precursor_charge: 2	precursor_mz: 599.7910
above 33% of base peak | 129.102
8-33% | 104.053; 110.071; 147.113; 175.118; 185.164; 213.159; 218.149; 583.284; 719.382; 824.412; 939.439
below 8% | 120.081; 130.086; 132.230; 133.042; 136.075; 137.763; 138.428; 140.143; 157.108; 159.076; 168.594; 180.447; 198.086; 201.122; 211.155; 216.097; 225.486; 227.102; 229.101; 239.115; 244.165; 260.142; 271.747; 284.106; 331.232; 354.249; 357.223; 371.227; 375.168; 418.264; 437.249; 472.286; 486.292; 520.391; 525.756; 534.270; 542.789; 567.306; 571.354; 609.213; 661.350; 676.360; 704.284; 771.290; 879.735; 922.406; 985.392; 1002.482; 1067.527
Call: MKDYNESLAK
Reliability: confident
Elemental formula: C51H83N13O18S | Mass error: -2.1 ppm | Intensity explained: 51% | Precursor neutral mass: 1197.567 Da
Fragment assignments: 129.102 -> y1-H2O, 939.439 -> y8, 147.113 -> y1, 824.412 -> y7, 218.149 -> y2, 104.053 -> imm. M, 418.264 -> y4, 130.086 -> y1-NH3, 136.075 -> imm. Y, 534.270 -> y9^2, 1067.527 -> y9, 661.350 -> y6, 260.142 -> b2, 922.406 -> y8-NH3, 375.168 -> b3, 201.122 -> y2-NH3, 525.756 -> y9-NH3^2, 331.232 -> y3

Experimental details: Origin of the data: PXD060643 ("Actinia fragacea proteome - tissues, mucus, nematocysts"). Taxon: Actinia fragacea. Experimental condition: material: nematocysts; extract: SDT buffer protein extract, trypsin digest. Enzyme used for proteolysis: trypsin. What were the spectra measured on? Q Exactive HF.